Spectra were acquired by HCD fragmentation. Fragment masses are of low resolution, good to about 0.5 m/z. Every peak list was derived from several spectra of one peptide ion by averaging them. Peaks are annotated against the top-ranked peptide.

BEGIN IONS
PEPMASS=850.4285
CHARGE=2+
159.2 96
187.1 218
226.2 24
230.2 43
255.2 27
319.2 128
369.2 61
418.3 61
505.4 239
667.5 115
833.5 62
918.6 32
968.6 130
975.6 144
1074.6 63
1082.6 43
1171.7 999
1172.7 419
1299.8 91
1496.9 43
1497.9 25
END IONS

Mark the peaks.
mz,ion
1171.7,y12
1172.7,y12 iso1
505.4,y5
187.1,b2
975.6,y10
319.2,y3
159.2,a2
1299.8,y13
1074.6,y11
418.3,y4
1082.6,b11
918.6,y9

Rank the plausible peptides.
#1 DADVKPVGDNAISVDGK (confidence 0.99)